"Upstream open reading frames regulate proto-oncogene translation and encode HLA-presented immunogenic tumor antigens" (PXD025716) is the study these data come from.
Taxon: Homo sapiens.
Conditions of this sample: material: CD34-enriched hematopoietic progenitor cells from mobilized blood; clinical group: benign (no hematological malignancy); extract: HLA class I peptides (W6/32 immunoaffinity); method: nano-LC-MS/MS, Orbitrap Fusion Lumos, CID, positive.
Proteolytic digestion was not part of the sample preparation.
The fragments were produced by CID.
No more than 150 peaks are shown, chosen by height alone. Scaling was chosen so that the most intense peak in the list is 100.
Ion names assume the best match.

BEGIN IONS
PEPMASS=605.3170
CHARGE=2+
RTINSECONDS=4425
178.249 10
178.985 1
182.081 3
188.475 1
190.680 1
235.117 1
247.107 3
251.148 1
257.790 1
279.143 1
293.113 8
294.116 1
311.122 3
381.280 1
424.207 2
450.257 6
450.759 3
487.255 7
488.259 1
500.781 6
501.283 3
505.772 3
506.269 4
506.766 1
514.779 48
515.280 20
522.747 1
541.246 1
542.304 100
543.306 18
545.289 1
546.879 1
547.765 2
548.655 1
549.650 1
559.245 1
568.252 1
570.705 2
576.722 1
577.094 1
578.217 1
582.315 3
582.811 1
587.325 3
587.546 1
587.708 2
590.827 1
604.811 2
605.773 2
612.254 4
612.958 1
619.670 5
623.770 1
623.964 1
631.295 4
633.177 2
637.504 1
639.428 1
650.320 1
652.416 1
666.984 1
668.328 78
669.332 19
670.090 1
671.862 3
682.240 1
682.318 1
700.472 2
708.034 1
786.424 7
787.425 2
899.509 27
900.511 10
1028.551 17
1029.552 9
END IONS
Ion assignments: 542.304 is b5; 668.328 is y5; 514.779 is b9++; 899.509 is b8; 515.280 is b9++ isotope; 669.332 is y5 isotope; 543.306 is b5 isotope; 1028.551 is b9; 900.511 is b8 isotope; 1029.552 is b9 isotope; 293.113 is y2-H2O; 786.424 is b7; 487.255 is PFLE internal; 450.257 is b8++; 506.269 is b9-NH3++; 311.122 is y2; 505.772 is b9-H2O++; 182.081 is y1; 450.759 is b8++ isotope; 424.207 is y3; 787.425 is b7 isotope; 488.259 is PFLE internal isotope; 506.766 is b9-NH3++ isotope; 294.116 is y2-H2O isotope; 650.320 is y5-H2O
Peptide matches: {"RSQGIPFLEY": "90%"}
Modified residues: none | Formula: C56H84N14O16 | Matched intensity: 81% | Backbone bonds with an ion: 4 of 9 | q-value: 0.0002 | Organism: Homo sapiens | Neutral mass: 1208.619 Da